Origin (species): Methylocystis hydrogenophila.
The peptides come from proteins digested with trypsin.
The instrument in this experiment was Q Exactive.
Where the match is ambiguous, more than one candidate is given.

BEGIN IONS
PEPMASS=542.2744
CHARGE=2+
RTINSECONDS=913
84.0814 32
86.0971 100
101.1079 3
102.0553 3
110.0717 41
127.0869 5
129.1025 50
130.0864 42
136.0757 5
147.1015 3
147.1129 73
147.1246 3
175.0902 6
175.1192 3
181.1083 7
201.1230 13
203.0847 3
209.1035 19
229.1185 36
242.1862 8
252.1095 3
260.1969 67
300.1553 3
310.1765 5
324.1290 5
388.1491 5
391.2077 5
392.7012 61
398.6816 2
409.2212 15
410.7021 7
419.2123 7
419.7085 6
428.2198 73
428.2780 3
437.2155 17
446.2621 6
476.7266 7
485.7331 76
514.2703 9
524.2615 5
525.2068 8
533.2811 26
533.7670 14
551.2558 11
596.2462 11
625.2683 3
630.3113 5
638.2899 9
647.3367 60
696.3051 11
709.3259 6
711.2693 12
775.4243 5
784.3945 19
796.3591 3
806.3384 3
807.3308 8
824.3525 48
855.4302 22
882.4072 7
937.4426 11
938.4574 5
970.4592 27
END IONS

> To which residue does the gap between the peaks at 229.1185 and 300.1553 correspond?
That is a gap of 71.0368, so it matches alanine (A) (residue mass 71.0371).

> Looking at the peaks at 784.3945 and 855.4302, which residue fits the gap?
The separation is 71.0357, consistent with alanine (A) at residue mass 71.0371.

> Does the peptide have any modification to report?
Nope.

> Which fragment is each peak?
y(1) (147.1129), y(2) (260.1969), y(4) (446.2621), y(6) (647.3367), y(7) (784.3945), y(7)++ (392.7012), y(8) (855.4302), y(8)++ (428.2198), y(9) (970.4592), y(9)++ (485.7331), b(2) (229.1185), b(3) (300.1553), b(4) (437.2155), b(5) (551.2558), b(6) (638.2899), b(8) (824.3525), b(9) (937.4426), y(1)-H2O (129.1025), y(1)-NH3 (130.0864), y(2)-H2O (242.1862), y(6)-NH3 (630.3113), y(8)-H2O++ (419.2123), y(8)-NH3++ (419.7085), y(9)-H2O++ (476.7266), b(8)-H2O (806.3384), b(8)-NH3 (807.3308), a(2) (201.1230), a(4) (409.2212), a(8) (796.3591), precursor-NH3++ (533.7670), int(AH-CO) (181.1083), int(AH) (209.1035), int(HN) (252.1095), int(DAH) (324.1290), int(NSGE) (388.1491), imm(K-NH3) (84.0814), imm(L/I) (86.0971), imm(K) (101.1079), imm(E) (102.0553), imm(H) (110.0717)

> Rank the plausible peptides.
  IDAHNSGELK	90%
  LDAHNSGELK	5%
I/L variants: identical fragment masses.

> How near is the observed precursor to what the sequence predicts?
The expected m/z is 542.2751, making the error -1.3 ppm.